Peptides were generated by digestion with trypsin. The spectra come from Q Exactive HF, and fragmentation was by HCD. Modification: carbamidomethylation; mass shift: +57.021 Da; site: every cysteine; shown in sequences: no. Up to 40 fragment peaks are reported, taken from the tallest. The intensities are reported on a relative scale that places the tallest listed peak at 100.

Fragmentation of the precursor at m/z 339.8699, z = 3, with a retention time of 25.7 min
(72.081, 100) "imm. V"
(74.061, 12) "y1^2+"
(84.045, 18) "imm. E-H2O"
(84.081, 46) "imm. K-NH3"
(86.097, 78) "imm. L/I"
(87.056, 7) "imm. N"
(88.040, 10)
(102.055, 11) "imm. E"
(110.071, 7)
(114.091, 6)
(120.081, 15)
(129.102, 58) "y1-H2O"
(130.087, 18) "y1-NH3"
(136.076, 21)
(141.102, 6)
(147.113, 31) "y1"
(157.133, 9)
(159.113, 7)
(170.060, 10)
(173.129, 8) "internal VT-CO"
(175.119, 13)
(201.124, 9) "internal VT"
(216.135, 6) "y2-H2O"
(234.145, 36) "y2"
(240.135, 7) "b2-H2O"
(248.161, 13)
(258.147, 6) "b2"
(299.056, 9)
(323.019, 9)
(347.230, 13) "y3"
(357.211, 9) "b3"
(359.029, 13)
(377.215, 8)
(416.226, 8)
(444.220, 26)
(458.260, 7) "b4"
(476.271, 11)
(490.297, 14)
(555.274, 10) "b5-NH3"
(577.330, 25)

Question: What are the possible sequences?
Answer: KEVTNVISK (confidence 99%)

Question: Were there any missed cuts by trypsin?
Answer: Yes, 1; the enzyme did not cut after K1.

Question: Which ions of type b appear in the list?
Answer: b2, b3 and b4.

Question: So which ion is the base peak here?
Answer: The m/z 72.081 peak is imm. V, meaning the immonium ion of valine.

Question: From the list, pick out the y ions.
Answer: y1, y2 and y3.